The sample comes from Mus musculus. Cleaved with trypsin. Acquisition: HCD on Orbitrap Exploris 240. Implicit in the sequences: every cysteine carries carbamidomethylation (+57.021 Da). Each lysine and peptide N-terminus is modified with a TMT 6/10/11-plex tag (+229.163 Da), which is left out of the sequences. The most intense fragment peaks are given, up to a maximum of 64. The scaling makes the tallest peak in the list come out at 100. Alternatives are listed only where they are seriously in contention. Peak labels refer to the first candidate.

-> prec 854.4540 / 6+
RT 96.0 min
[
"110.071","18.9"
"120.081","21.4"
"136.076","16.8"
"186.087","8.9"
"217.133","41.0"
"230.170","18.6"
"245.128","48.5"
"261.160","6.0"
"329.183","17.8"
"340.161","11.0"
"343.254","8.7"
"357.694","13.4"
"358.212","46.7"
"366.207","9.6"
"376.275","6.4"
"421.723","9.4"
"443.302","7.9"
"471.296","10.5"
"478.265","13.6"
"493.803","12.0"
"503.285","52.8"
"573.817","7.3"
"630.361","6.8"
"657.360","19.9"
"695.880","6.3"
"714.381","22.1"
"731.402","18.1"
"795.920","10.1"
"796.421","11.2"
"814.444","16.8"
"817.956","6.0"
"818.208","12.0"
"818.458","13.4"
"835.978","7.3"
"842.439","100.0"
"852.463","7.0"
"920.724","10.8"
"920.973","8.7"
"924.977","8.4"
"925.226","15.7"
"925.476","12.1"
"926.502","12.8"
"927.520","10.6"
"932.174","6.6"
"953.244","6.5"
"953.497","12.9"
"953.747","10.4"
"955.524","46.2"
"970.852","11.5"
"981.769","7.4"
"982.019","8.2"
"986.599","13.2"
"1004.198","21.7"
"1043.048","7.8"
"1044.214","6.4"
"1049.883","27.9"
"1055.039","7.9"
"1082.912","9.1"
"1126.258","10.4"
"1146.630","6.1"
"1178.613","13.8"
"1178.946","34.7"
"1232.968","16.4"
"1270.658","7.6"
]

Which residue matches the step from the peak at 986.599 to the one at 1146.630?
The spacing of 160.031 matches cysteine (C) with carbamidomethylation, whose residue mass is 160.031.

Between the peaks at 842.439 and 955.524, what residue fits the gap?
Observed 113.085, residue mass 113.084, matched to leucine or isoleucine (L/I).

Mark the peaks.
376.275 y1 | 986.599 y6 | 493.803 y6²⁺ | 1146.630 y7 | 573.817 y7²⁺ | 630.361 y8²⁺ | 695.880 y9²⁺ | 731.402 y10²⁺ | 795.920 y11²⁺ | 852.463 y12²⁺ | 1055.039 y15²⁺ | 932.174 y19³⁺ | 1004.198 y21³⁺ | 1049.883 y22³⁺ | 1082.912 y23³⁺ | 1178.613 y26³⁺ | 1232.968 y27³⁺ | 1270.658 y28³⁺ | 343.254 b1 | 503.285 b2 | 657.360 b4 | 714.381 b5 | 842.439 b6 | 955.524 b7 | 814.444 a6 | 186.087 internal GQ | 217.133 internal PF-CO | 245.128 internal PF | 261.160 internal FL | 340.161 internal PGGQ | 358.212 internal LPF | 471.296 internal LPFL | 110.071 Imm-H | 120.081 Imm-F | 136.076 Imm-Y | 230.170 whole tag | 796.421 y11²⁺ iso1 | 1178.946 y26³⁺ iso1

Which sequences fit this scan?
LCPGGQLPFLLYGTEVHTDTNKIEEFLEAMLCPPRYPK [99%]